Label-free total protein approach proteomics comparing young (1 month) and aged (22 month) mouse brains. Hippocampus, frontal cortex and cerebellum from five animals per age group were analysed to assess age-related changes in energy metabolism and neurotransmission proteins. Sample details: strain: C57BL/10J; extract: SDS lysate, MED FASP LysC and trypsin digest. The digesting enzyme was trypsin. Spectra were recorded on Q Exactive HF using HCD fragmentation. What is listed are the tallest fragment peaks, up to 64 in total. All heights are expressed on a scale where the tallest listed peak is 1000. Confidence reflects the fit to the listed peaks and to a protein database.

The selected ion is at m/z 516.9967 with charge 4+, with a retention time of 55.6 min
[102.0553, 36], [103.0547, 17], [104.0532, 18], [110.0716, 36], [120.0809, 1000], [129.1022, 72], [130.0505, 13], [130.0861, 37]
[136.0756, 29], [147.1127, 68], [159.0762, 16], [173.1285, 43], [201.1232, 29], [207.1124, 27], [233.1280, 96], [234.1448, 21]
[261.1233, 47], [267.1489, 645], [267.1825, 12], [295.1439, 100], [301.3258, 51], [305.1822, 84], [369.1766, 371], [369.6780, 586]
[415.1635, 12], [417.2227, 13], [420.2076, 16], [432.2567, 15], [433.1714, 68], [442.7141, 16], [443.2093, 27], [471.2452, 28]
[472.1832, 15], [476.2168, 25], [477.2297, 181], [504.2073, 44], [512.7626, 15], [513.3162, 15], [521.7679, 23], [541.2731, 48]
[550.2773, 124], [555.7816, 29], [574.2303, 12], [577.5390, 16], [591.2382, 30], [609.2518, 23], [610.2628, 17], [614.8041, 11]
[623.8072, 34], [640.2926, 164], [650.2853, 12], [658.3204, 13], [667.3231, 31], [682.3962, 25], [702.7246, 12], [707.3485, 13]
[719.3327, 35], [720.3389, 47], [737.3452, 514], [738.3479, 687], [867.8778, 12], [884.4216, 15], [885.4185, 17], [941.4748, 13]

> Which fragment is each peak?
m/z 120.08: F immonium
m/z 640.29: b18+++
m/z 550.28: y10++
m/z 129.10: y1-H2O
m/z 147.11: y1
m/z 541.27: y10-H2O++
m/z 173.13: a2
m/z 130.09: y1-NH3
m/z 110.07: H immonium
m/z 102.06: E immonium
m/z 623.81: y11++
m/z 667.32: y12++
m/z 201.12: b2
m/z 471.25: y8++
m/z 682.40: y5
m/z 521.77: y9++
m/z 512.76: y9-H2O++
m/z 432.26: y3
m/z 417.22: b4
m/z 658.32: y12-H2O++
m/z 941.47: y8
m/z 867.88: y16-NH3++
m/z 614.80: y11-H2O++

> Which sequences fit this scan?
LSLCGEESFGTGSDHIREK
Conf.: 99%
Another precursor seems to contribute: FFPYGDASK, 2+, precursor 516.25. Ions: y2 234.14, b2 295.14, y3 305.18, y4 420.21, y5 477.23, y7 737.35